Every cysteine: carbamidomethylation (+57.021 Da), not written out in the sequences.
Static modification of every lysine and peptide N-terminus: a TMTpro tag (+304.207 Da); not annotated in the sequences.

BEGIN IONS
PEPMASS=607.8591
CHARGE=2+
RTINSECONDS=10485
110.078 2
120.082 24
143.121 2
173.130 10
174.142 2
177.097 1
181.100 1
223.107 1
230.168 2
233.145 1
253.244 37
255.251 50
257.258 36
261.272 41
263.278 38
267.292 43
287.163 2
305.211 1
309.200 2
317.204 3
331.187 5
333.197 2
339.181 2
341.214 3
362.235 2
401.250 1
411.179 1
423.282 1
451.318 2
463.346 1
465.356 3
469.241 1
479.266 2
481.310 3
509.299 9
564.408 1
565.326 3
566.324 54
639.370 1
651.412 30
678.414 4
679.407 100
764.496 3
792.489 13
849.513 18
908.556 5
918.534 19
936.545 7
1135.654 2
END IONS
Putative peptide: GFGLLGSIF
Match confidence: 0.99
Modified residues: only the fixed ones; Formula: C53[13C]7H92N10[15N]2O14; Monoisotopic mass: 1213.7032 Da; Mass error: +0.4 ppm; Intensity explained: 48%; Bonds covered: 7 of 8; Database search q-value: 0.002; Measured neutral mass: 1213.704 Da
Explained peaks:
m/z 679.407: b4+
m/z 566.324: b3+
m/z 651.412: a4+
m/z 120.082: F immonium
m/z 918.534: b7-H2O+
m/z 849.513: b6+
m/z 792.489: b5+
m/z 509.299: b2+
m/z 936.545: b7+
m/z 908.556: a7+
m/z 764.496: a5+
m/z 481.310: a2+
m/z 362.235: b1+
m/z 305.211: cleaved tag

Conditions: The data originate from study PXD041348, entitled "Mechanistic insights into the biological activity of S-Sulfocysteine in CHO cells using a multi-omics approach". Species: Cricetulus griseus. Proteins were proteolysed with trypsin. Spectra from timsTOF Pro.